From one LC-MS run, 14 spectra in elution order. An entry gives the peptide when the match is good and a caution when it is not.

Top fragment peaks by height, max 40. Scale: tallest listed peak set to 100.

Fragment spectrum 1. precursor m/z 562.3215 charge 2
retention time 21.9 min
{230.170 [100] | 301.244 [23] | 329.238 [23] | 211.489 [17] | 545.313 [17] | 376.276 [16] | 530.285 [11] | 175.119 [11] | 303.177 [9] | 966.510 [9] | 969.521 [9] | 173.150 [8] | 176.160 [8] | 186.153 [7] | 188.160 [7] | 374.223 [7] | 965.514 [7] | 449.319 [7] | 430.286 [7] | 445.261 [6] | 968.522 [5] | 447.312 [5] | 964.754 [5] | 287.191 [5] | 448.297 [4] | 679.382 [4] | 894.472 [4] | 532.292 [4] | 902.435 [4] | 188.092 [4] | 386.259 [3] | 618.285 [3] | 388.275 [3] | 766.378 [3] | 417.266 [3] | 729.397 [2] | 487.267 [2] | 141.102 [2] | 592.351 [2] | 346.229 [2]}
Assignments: 376.276: y1+ | 592.351: y3+ | 679.382: y4+ | 287.191: b1+ | 374.223: b2+ | 445.261: b3+ | 532.292: b4+ | 346.229: a2+ | 417.266: a3+ | 230.170: tag ion
What it could be:
* [TMT6plex]-GSASSEK[TMT6plex], good, 90%

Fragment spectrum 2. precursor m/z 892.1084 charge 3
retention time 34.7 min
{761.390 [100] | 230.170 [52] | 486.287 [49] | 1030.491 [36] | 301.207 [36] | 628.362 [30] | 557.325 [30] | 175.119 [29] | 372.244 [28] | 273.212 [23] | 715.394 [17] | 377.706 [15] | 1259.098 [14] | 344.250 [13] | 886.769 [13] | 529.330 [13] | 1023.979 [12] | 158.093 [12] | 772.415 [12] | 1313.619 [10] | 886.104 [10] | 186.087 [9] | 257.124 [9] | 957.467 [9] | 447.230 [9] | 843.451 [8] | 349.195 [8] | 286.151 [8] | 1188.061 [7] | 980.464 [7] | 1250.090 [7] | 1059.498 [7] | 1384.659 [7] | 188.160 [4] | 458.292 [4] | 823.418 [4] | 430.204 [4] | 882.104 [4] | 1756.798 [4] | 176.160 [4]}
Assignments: 175.119: y1+ | 447.230: y5+ | 761.390: y9+ | 1030.491: y12+ | 980.464: y24++ | 1023.979: y25++ | 1059.498: y26++ | 301.207: b1+ | 372.244: b2+ | 486.287: b3+ | 557.325: b4+ | 628.362: b5+ | 715.394: b6+ | 772.415: b7+ | 843.451: b8+ | 957.467: b21++ | 158.093: y1-NH3+ | 286.151: y3-NH3+ | 430.204: y5-NH3+ | 1313.619: y15-NH3+ | 1384.659: b16-NH3+ | 273.212: a1+ | 344.250: a2+ | 458.292: a3+ | 529.330: a4+ | 886.104: parent-H2O+++ | 186.087: internal AN | 257.124: internal ANA | 230.170: tag ion
What it could be:
* [TMT6plex]-AANAASGAGGSSAAAGSRPGDGGSLGSGAR, good, 90%

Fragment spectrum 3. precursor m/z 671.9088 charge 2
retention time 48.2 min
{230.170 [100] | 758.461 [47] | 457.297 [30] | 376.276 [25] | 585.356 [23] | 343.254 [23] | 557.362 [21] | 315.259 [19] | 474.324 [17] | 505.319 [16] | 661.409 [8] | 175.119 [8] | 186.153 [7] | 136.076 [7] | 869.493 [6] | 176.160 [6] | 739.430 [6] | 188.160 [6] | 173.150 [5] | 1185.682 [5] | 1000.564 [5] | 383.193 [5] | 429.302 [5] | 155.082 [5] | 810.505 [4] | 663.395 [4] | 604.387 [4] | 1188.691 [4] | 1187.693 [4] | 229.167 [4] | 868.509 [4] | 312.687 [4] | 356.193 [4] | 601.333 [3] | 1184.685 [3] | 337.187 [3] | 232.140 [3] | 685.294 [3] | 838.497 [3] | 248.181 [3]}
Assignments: 376.276: y1+ | 505.319: y2+ | 604.387: y3+ | 661.409: y4+ | 758.461: y5+ | 1000.564: y7+ | 343.254: b1+ | 457.297: b2+ | 585.356: b3+ | 739.430: b5+ | 838.497: b6+ | 868.509: y6-H2O+ | 869.493: y6-NH3+ | 315.259: a1+ | 429.302: a2+ | 557.362: a3+ | 810.505: a6+ | 663.395: parent-NH3++ | 155.082: internal PG | 383.193: internal PGVE | 230.170: tag ion
What it could be:
* [TMT6plex]-LNQPGVEK[TMT6plex], firm, 99%

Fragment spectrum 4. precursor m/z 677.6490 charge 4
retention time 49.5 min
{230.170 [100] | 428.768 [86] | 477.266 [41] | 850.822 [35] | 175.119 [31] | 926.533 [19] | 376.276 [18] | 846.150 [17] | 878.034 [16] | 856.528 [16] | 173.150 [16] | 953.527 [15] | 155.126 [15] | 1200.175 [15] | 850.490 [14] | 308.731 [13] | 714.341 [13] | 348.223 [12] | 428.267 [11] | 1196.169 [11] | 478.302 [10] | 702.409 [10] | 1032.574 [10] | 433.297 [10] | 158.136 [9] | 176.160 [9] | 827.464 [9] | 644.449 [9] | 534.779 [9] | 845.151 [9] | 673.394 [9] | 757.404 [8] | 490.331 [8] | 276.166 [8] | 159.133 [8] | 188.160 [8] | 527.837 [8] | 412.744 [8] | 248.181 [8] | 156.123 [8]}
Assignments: 175.119: y1+ | 348.223: y3++ | 412.744: y4++ | 953.527: y5+ | 477.266: y5++ | 534.779: y6++ | 827.464: y9++ | 926.533: y11++ | 1032.574: y13++ | 644.449: b2+ | 856.528: b4+ | 428.768: b4++ | 478.302: b5++ | 527.837: b6++ | 878.034: b10++ | 673.394: parent-NH3++++ | 230.170: tag ion
What it could be:
* [TMT6plex]-GK[TMT6plex]PDVVVK[TMT6plex]EDEEYK[TMT6plex]R, firm, 99%

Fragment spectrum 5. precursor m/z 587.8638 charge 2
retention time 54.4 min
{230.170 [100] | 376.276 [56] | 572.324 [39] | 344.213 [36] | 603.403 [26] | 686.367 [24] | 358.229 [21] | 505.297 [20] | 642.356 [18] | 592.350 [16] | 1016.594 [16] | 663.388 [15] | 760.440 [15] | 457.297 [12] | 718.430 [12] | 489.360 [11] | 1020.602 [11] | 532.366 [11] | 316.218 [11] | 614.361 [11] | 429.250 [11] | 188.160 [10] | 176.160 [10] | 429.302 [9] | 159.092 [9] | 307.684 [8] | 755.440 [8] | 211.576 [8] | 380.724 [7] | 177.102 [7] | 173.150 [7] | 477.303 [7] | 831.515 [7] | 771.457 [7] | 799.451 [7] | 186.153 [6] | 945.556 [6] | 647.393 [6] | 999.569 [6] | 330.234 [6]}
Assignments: 376.276: y1+ | 489.360: y2+ | 603.403: y4+ | 718.430: y5+ | 831.515: y6+ | 344.213: b1+ | 457.297: b2+ | 572.324: b3+ | 686.367: b5+ | 799.451: b6+ | 316.218: a1+ | 429.302: a2+ | 771.457: a6+ | 230.170: tag ion
What it could be:
* [TMT6plex]-NLDGGLK[TMT6plex], tentative, 60%
* [TMT6plex]-NLGDGLK[TMT6plex], speculative, 15%
Likely co-fragmented peptide: [TMT6plex]-QFHLHWGSSDDHGSEHTVDGVK[TMT6plex] (5+), giving 505.297: b2+ | 532.366: y3+ | 642.356: b3+ | 647.393: y4+ | 755.440: b4+

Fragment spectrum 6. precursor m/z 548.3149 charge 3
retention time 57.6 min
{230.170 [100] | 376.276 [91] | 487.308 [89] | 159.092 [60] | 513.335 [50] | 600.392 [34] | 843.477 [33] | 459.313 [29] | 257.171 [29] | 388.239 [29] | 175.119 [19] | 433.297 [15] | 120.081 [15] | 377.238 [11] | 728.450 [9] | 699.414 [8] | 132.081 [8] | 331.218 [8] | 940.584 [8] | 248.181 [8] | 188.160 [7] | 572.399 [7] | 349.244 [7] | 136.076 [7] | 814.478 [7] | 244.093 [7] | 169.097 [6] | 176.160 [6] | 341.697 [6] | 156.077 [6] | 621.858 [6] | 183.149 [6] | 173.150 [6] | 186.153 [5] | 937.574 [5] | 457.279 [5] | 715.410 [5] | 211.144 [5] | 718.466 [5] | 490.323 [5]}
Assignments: 376.276: y1+ | 513.335: y2+ | 257.171: y2++ | 699.414: y3+ | 331.218: b1+ | 388.239: b2+ | 487.308: b3+ | 600.392: b4+ | 728.450: b5+ | 843.477: b6+ | 341.697: y3-NH3++ | 459.313: a3+ | 572.399: a4+ | 244.093: internal QD | 159.092: imm W | 230.170: tag ion
What it could be:
* [TMT6plex]-TGVIQDTWHK[TMT6plex], firm, 99%

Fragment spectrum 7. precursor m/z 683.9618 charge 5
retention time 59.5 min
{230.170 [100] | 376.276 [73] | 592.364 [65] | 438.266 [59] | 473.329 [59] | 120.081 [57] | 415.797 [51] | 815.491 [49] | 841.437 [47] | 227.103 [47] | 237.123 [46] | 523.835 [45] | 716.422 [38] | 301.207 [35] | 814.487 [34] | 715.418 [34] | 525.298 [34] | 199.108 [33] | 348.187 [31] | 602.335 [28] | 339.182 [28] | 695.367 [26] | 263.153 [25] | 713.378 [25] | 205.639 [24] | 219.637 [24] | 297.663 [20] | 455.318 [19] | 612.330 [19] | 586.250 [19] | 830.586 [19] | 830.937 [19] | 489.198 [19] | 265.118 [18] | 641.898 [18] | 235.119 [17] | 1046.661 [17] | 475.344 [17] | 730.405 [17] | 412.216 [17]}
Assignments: 376.276: y1+ | 473.329: y2+ | 830.586: y3+ | 415.797: y3++ | 1046.661: y5+ | 523.835: y5++ | 592.364: y6++ | 641.898: y7++ | 301.207: b1+ | 438.266: b2+ | 219.637: b2++ | 525.298: b3+ | 263.153: b3++ | 612.330: b4+ | 713.378: b5+ | 841.437: b6+ | 455.318: y2-H2O+ | 297.663: b4-H2O++ | 695.367: b5-H2O+ | 348.187: b5-H2O++ | 412.216: b6-H2O++ | 199.108: internal PE-CO | 227.103: internal PE | 489.198: internal PEFD | 586.250: internal PPEFD | 120.081: imm F | 230.170: tag ion
What it could be:
* [TMT6plex]-AHSSTQPPEFDSGVETFSVHTDK[TMT6plex]PK[TMT6plex], firm, 99%

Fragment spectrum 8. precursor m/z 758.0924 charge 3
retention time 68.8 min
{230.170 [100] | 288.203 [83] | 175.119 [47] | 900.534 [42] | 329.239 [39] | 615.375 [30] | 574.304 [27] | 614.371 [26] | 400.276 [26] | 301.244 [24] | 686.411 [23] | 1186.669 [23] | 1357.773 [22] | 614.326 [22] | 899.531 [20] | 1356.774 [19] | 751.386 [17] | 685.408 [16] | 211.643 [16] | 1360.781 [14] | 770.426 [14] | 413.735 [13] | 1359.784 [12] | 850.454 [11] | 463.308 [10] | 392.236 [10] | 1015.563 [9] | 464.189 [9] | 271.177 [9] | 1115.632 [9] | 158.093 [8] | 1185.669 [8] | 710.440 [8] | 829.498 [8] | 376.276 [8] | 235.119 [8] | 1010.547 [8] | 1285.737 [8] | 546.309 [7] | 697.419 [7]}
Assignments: 175.119: y1+ | 288.203: y2+ | 614.326: y6+ | 751.386: y7+ | 850.454: y8+ | 710.440: b5+ | 1010.547: b8+ | 158.093: y1-NH3+ | 271.177: y2-NH3+ | 230.170: tag ion
What it could be:
* [Acetyl]-AAPAK[TMT6plex]GENLSLVVHGPGDIR, good, 90%

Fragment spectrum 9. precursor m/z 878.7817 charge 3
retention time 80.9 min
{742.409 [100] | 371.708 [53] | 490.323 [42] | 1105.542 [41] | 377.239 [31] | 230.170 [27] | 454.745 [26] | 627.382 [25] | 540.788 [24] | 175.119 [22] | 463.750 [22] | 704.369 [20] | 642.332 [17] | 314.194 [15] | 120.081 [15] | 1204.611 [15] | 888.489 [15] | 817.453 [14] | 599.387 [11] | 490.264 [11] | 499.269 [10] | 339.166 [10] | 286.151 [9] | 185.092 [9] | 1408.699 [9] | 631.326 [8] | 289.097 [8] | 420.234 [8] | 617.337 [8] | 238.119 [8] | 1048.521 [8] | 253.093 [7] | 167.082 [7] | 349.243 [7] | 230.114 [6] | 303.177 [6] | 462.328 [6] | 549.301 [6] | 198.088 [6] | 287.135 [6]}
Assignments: 175.119: y1+ | 303.177: y2+ | 617.337: y5+ | 704.369: y6+ | 817.453: y7+ | 888.489: y8+ | 1048.521: y9+ | 1105.542: y10+ | 1204.611: y11+ | 1408.699: y13+ | 377.239: b1+ | 490.323: b2+ | 627.382: b3+ | 314.194: b3++ | 742.409: b4+ | 371.708: b4++ | 420.234: b5++ | 463.750: b6++ | 499.269: b7++ | 642.332: b10++ | 286.151: y2-NH3+ | 454.745: b6-H2O++ | 490.264: b7-H2O++ | 540.788: b8-H2O++ | 349.243: a1+ | 462.328: a2+ | 599.387: a3+ | 167.082: internal PS-H2O | 185.092: internal PS | 230.114: internal TQ | 253.093: internal HD | 287.135: internal TQG | 289.097: internal GC[Carbamidomethyl]A | 120.081: imm F | 230.170: tag ion
What it could be:
* [TMT6plex]-FLHDPSATQGFVGC[Carbamidomethyl]ALSSNIQR, firm, 99%

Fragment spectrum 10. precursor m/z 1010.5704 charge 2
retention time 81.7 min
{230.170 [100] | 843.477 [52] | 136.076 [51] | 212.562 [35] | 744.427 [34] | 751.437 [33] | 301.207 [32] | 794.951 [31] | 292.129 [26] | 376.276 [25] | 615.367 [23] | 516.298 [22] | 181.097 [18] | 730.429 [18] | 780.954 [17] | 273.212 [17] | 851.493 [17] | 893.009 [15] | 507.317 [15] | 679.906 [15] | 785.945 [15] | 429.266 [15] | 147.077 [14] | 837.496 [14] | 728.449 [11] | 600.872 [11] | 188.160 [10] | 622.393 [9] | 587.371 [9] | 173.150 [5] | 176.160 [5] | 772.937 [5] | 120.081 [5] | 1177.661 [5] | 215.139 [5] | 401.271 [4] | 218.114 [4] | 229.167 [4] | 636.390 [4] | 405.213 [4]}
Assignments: 147.077: y1+ | 218.114: y2+ | 1177.661: y9+ | 301.207: b1+ | 429.266: b2+ | 516.298: b3+ | 615.367: b4+ | 728.449: b5+ | 843.477: b6+ | 600.872: b7++ | 636.390: b8++ | 679.906: b9++ | 744.427: b10++ | 794.951: b11++ | 851.493: b12++ | 785.945: b11-H2O++ | 893.009: b13-H2O++ | 273.212: a1+ | 401.271: a2+ | 587.371: a4+ | 215.139: internal TL | 230.170: tag ion
What it could be:
* [TMT6plex]-AQSVIDK[TMT6plex]ASETLTAQ, firm, 99%

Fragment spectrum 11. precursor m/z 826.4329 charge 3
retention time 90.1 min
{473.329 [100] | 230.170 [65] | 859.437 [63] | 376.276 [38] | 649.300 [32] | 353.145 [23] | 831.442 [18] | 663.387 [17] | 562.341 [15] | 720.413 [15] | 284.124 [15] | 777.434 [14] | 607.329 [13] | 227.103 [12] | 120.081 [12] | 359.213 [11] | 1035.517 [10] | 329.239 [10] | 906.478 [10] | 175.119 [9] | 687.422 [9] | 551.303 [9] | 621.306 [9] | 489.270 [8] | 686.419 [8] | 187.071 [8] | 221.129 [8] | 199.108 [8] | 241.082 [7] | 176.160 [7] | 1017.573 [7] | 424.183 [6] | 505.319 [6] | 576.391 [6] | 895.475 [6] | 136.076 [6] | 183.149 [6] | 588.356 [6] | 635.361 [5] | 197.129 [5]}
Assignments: 376.276: y1+ | 473.329: y2+ | 588.356: y3+ | 329.239: b1+ | 489.270: b2+ | 649.300: b3+ | 859.437: b5+ | 906.478: y15-NH3++ | 621.306: a3+ | 831.442: a5+ | 187.071: internal EG | 199.108: internal PE-CO | 227.103: internal PE | 284.124: internal PEG | 120.081: imm F | 230.170: tag ion
What it could be:
* [TMT6plex]-VC[Carbamidomethyl]C[Carbamidomethyl]PLPEGSALVTFEDPK[TMT6plex], good, 90%

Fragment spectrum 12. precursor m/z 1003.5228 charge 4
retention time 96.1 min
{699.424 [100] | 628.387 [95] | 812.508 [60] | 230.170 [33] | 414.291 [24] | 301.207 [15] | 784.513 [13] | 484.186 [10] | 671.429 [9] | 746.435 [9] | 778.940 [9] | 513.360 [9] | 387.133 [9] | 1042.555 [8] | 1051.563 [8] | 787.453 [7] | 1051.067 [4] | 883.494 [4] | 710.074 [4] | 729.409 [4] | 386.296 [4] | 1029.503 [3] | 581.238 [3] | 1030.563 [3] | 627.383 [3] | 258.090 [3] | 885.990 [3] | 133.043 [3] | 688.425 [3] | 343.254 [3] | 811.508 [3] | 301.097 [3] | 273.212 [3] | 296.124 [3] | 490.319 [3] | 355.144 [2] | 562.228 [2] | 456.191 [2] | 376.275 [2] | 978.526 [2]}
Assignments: 490.319: y2+ | 746.435: y4+ | 883.494: y5+ | 1030.563: y6+ | 787.453: y8++ | 1051.067: y13++ | 301.207: b1+ | 414.291: b2+ | 513.360: b3+ | 628.387: b4+ | 699.424: b5+ | 812.508: b6+ | 729.409: y4-NH3+ | 778.940: y8-NH3++ | 885.990: y10-NH3++ | 1042.555: y13-NH3++ | 273.212: a1+ | 386.296: a2+ | 671.429: a5+ | 784.513: a6+ | 258.090: internal PC[Carbamidomethyl] | 355.144: internal PPC[Carbamidomethyl] | 387.133: internal PC[Carbamidomethyl]E | 484.186: internal PPC[Carbamidomethyl]E | 581.238: internal PPPC[Carbamidomethyl]E | 133.043: imm C(cam) | 230.170: tag ion | 1051.563: y13++ iso1
What it could be:
* [TMT6plex]-AIVDALPPPC[Carbamidomethyl]ESAC[Carbamidomethyl]SLPTDVDK[TMT6plex]WFHQQK[TMT6plex]N, good, 90%

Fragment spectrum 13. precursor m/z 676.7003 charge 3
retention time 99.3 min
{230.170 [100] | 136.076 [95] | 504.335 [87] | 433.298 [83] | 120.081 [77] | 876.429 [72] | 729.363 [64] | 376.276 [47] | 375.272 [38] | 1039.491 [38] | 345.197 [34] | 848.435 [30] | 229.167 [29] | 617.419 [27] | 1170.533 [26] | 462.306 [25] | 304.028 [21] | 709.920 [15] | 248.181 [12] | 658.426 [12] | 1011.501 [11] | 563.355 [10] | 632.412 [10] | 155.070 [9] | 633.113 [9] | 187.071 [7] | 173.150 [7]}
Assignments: 376.276: y1+ | 433.298: y2+ | 504.335: y3+ | 617.419: y4+ | 345.197: b1+ | 729.363: b5+ | 876.429: b6+ | 1039.491: b7+ | 1170.533: b8+ | 848.435: a6+ | 1011.501: a7+ | 120.081: imm F | 136.076: imm Y | 230.170: tag ion
What it could be:
* [TMT6plex]-DPETGFYMLQLAGK[TMT6plex], firm, 99%

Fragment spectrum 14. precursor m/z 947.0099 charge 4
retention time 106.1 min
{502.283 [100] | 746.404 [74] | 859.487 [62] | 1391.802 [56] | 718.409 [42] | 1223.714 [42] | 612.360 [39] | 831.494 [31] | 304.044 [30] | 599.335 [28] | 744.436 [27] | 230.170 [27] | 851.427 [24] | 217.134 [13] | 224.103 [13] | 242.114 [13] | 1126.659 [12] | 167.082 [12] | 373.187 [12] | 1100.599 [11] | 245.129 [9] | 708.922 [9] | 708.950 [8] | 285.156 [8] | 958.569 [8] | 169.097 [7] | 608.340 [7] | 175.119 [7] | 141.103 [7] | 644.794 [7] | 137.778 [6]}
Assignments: 175.119: y1+ | 744.436: y6+ | 958.569: y8+ | 1126.659: y10+ | 1223.714: y11+ | 612.360: y11++ | 1391.802: y13+ | 502.283: b3+ | 599.335: b4+ | 746.404: b5+ | 859.487: b6+ | 1100.599: b9+ | 718.409: a5+ | 831.494: a6+ | 141.103: internal AP-CO | 169.097: internal AP | 217.134: internal PF-CO | 224.103: internal PSG-H2O | 242.114: internal PSG | 245.129: internal PF | 373.187: internal PFQ | 230.170: tag ion
What it could be:
* [TMT6plex]-ASNPFLPSGAPPTGPSVTNPFQPAPPATLTLNQLR, good, 90%

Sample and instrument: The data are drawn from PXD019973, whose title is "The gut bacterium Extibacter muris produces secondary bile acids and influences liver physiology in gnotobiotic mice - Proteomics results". The sample under study is from Mus musculus. Sample conditions: material: liver. Digest: trypsin. Acquisition was done on Q Exactive HF.